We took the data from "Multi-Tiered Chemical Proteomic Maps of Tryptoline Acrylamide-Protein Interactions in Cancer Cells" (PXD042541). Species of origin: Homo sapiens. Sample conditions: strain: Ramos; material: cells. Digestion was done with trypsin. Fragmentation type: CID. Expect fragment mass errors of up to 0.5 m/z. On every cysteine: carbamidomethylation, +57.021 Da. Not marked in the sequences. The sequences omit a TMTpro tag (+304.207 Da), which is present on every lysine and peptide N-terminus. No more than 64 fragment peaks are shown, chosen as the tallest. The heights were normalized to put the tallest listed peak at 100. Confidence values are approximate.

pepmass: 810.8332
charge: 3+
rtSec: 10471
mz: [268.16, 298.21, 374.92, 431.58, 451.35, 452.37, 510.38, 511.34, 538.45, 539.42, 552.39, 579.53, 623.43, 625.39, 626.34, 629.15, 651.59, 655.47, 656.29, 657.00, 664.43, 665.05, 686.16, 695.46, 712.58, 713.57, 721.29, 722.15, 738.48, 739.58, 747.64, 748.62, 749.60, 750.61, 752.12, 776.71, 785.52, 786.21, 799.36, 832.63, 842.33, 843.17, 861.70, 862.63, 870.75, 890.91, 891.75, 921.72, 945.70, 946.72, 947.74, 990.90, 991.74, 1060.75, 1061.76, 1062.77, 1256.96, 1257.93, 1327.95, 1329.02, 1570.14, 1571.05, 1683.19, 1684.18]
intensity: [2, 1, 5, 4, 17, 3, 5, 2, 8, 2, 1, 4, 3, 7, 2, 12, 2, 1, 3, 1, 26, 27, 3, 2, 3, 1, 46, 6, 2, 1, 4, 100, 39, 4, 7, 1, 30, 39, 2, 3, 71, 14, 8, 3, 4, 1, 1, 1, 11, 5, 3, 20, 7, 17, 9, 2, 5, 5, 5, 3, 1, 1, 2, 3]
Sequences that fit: {"LVSDIIDPVALEIPLSK": 0.99}
Chemical formula: C100[13C]14H194N20[15N]4O32 | Theoretical neutral mass: 2429.4642 Da | Precursor error: +5.6 ppm | Share of listed intensity explained: 72% | Bonds covered: 11 of 16 | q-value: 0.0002 | Taxon: Homo sapiens | Measured neutral mass: 2429.478 Da | Order not fixed by the main ion series: L1-I5, P8-V9
Peak annotations: y4^2 at 374.92, y5^2 at 431.58, y1 at 451.35, y1 M+1 at 452.37, y2 at 538.45, y2 M+1 at 539.42, b9^2 at 629.15, y3 at 651.59, b10^2 at 664.43, y10^2 at 686.16, b11^2 at 721.29, y4 at 748.62, y4 M+1 at 749.60, b12^2 at 785.52, b5 at 832.63, b13^2 at 842.33, y5 at 861.70, y5 M+1 at 862.63, b6 at 945.70, b6 M+1 at 946.72, b16^2 at 990.90, b7 at 1060.75, b7 M+1 at 1061.76, b10 at 1327.95, b10 M+1 at 1329.02, b13 at 1683.19